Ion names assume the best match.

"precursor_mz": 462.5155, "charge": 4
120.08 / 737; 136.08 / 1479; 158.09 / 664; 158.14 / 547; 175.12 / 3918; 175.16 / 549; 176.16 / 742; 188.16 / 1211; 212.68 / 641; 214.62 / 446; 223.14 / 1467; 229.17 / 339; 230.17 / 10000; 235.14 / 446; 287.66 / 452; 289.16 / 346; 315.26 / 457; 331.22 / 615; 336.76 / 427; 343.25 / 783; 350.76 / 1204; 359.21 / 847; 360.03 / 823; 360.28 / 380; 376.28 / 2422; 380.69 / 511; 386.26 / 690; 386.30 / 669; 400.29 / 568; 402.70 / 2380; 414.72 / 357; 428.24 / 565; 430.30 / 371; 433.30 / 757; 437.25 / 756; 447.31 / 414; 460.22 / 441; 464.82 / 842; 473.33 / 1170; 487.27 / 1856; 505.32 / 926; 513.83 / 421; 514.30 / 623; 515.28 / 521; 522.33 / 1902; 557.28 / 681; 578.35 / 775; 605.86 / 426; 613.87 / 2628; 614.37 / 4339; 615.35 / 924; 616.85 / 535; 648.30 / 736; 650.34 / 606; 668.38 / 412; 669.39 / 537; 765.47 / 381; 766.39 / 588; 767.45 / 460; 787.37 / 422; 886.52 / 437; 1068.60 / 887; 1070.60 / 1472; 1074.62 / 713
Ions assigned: {"y1-NH3": 158.09, "y1": 175.12, "y3-NH3^2+": 214.62, "y3^2+": 223.14, "tag ion": 230.17, "y4^2+": 287.66, "a1": 315.26, "y2": 331.22, "b1": 343.25, "b2^2+": 350.76, "b3^2+": 400.29, "y6^2+": 402.70, "y3-NH3": 428.24, "y7^2+": 460.22, "b4^2+": 464.82, "b5^2+": 522.33, "y4-NH3": 557.28, "y6-NH3": 787.37}
Top hit: [TMT6plex]-IK[TMT6plex]VEN[Deamidated]TEENRR
Est. probability: 99%
Mods: a TMT 6/10/11-plex tag on the N-terminus, a TMT 6/10/11-plex tag on K2 and deamidation on N5 | Monoisotopic mass: 1846.0314 Da | Precursor mass error: +0.8 ppm | Explained intensity: 42% | Cleavages seen: 9 of 10 | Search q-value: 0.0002 | Protein match: Fructose-bisphosphate aldolase B (Aldob, Q91Y97) | Position in protein: 47-57 | Observed mass: 1846.033 Da

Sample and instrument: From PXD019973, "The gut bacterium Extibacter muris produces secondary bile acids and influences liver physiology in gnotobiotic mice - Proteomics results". Material from Mus musculus was analysed. Conditions of this sample: material: liver. Cleaved with trypsin. Acquisition was done on Q Exactive HF.